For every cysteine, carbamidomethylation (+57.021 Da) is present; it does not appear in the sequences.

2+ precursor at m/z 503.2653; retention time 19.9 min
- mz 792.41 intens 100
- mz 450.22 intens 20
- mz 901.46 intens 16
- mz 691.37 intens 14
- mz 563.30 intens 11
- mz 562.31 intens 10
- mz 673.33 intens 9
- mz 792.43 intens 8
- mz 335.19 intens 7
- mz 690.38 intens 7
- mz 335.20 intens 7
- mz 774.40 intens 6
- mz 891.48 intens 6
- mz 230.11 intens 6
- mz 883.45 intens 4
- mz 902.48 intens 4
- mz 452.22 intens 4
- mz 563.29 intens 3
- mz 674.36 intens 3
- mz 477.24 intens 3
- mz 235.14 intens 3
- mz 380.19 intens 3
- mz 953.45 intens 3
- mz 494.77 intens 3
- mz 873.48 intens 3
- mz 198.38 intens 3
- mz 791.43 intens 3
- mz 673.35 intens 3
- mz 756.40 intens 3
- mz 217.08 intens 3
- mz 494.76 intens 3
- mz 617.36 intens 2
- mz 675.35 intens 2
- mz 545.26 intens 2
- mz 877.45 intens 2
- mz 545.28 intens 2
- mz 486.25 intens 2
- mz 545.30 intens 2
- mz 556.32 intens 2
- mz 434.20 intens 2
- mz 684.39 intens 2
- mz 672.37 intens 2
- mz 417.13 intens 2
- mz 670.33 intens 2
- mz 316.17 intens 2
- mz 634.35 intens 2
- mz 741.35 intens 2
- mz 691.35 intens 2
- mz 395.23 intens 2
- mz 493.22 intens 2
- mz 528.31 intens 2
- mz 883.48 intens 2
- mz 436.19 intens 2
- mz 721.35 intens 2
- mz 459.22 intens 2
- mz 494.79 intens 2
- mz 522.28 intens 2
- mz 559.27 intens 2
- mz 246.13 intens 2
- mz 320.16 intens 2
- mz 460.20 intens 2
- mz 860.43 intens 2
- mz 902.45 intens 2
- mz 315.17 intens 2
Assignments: 217.08: int(N[+0.9840]T) | 230.11: int(TQ) | 315.17: b3 | 335.20: y3 | 450.22: y4 | 494.76: p-NH3++ | 528.31: a5 | 545.30: y5-H2O | 556.32: b5 | 563.30: y5 | 673.35: y6-H2O | 691.37: y6 | 774.40: y7-H2O | 792.41: y7 | 873.48: y8-H2O | 891.48: y8
Putative peptide: NVTQIN[+0.9840]TSK
Estimated confidence: 98%
Other possibilities: none close
Molecular formula: C41H72N12O17
Calculated mass: 1004.5138 Da
Mass error: +2.2 ppm
Bond coverage: 6 of 8
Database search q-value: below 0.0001
Protein match: T9SS C-terminal target domain-containing protein (D1632_10965, A0A3M7LF37)
Species: Chryseobacterium nematophagum

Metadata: The sample was taken from Chryseobacterium nematophagum. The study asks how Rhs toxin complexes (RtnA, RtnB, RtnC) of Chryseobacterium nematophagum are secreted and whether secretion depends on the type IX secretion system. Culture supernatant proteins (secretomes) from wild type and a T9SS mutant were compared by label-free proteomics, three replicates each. Experimental condition: material: culture supernatant (secreted proteins); genotype: wild type; time: overnight culture; extract: TCA precipitation. Peptides were produced with trypsin as the protease. The mass spectrometer used for acquisition was timsTOF HT.